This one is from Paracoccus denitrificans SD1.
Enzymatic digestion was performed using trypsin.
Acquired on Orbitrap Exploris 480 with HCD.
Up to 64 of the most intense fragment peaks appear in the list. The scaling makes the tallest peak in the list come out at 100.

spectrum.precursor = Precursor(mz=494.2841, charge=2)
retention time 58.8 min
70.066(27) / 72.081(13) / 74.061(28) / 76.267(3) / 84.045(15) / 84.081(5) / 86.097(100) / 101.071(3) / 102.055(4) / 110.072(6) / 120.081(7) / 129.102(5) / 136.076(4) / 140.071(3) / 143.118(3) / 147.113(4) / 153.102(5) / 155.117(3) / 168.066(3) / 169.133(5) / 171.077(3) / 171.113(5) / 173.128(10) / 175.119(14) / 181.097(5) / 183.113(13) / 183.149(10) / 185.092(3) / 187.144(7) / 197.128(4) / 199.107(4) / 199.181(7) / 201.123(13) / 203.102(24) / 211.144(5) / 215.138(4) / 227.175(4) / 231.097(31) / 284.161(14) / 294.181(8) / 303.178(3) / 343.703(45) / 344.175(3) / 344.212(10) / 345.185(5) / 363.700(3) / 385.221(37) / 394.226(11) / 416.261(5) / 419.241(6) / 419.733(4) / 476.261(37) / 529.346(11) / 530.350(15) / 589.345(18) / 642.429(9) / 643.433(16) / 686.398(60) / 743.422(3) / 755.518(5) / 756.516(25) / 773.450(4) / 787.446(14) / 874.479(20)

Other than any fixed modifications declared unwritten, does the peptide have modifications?
No reportable modification.

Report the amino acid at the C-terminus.
Arginine [R].

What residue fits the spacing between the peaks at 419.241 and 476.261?
Gap of 57.020 observed, consistent with residue mass 57.021 for glycine (G).

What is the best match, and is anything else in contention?
ISTPLGPFR [almost certain]

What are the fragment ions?
86.097: imm. L/I, 686.398: y6, 343.703: y6++, 476.261: y4, 385.221: y7-H2O++, 74.061: imm. T, 70.066: imm. P, 874.479: y8, 589.345: y5, 787.446: y7, 284.161: b3-H2O, 175.119: y1, 201.123: b2, 183.113: b2-H2O, 394.226: y7++, 183.149: int(PL-CO), 173.128: a2, 120.081: imm. F, 419.241: y3, 211.144: int(PL), 181.097: int(TP-H2O), 171.113: int(LG), 199.107: int(TP), 143.118: int(LG-CO)
Probable co-eluting peptide: TELILLQR (2+), giving 231.097: b2, 303.178: y2, 416.261: y3, 529.346: y4, 642.429: y5, 755.518: y6